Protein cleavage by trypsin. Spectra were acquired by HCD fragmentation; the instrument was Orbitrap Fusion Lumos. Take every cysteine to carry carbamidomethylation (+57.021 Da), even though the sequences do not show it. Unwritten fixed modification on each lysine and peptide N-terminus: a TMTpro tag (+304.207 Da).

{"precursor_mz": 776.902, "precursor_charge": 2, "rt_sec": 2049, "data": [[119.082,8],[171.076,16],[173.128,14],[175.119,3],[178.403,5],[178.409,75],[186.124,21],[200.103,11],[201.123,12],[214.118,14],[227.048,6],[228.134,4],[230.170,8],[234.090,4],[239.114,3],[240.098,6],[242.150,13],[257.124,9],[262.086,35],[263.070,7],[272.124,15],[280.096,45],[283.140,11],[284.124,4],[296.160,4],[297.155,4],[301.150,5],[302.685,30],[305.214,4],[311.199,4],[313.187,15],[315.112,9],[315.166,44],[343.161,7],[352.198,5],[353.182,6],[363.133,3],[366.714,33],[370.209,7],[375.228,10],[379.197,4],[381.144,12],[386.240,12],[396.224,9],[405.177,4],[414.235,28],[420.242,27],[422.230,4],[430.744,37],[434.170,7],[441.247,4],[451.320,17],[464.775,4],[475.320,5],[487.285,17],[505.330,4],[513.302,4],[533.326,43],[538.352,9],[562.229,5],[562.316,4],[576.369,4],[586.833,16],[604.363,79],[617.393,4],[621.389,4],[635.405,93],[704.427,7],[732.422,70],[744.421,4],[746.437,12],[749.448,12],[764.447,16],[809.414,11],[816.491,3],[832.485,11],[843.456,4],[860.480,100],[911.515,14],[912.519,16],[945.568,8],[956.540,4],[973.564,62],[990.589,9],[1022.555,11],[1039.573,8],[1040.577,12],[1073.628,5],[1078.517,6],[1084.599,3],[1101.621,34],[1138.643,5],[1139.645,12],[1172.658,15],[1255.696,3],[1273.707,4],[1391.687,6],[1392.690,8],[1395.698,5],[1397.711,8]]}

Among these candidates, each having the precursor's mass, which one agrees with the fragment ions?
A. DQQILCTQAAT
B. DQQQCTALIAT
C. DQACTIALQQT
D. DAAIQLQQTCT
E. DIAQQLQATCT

E, that is, DIAQQLQATCT. Series b and y, matched ions: 1 for A, 1 for B, 1 for C, 6 for D and 11 for E.

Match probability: 0.99
Peaks accounted for: 262.086 -> y2-H2O, 280.096 -> y2, 283.140 -> internal-QAT-H2O, 301.150 -> internal-QAT, 305.214 -> tag ion, 313.187 -> internal-IAQ, 363.133 -> y3-H2O, 370.209 -> internal-QQL, 381.144 -> y3, 414.235 -> internal-LQAT, 420.242 -> b1, 434.170 -> y4-H2O, 441.247 -> internal-IAQQ, 505.330 -> a2, 533.326 -> b2, 562.229 -> y5-H2O, 576.369 -> a3, 604.363 -> b3, 704.427 -> a4, 732.422 -> b4, 832.485 -> a5, 843.456 -> b5-NH3, 860.480 -> b5, 945.568 -> a6, 956.540 -> b6-NH3, 973.564 -> b6, 1073.628 -> a7, 1084.599 -> b7-NH3, 1101.621 -> b7, 1172.658 -> b8, 1255.696 -> b9-H2O, 1273.707 -> b9